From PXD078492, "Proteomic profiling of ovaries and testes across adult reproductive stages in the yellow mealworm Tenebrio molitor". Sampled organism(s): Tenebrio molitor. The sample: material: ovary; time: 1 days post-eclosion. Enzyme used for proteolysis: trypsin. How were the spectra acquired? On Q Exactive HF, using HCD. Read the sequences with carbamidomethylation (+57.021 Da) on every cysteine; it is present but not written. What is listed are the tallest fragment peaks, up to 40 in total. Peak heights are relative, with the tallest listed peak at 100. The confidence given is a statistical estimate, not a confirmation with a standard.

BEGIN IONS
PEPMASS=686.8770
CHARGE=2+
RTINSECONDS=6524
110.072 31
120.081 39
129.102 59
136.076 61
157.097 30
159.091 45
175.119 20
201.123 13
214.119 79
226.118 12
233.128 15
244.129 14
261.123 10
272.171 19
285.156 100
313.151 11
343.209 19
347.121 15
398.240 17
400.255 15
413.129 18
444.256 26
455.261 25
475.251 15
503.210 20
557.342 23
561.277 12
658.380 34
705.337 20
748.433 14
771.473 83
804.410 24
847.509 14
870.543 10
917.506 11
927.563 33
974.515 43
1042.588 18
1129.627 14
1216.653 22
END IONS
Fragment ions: 129.102 = a1+ | 157.097 = b1+ | 175.119 = y1+ | 226.118 = b2-H2O+ | 244.129 = b2+ | 272.171 = y2+ | 313.151 = b3-H2O+ | 343.209 = y3+ | 347.121 = int SSDG | 444.256 = y4+ | 503.210 = b5+ | 557.342 = y5+ | 771.473 = y7+ | 870.543 = y8+ | 927.563 = y9+ | 1042.588 = y10+ | 1129.627 = y11+ | 1216.653 = y12+
What it could be:
  (+43.01)-LSSDGVLTITAPR, 0.85
  anything else, 0.15
Mods: carbamylation on the N-terminus | Formula: C58H101N17O21 | Calculated monoisotopic mass: 1371.7358 Da | Error: +2.7 ppm | Explained intensity: 41% | Backbone bonds with an ion: 11 of 12 | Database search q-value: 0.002 | Species: Tenebrio molitor | Neutral mass: 1371.739 Da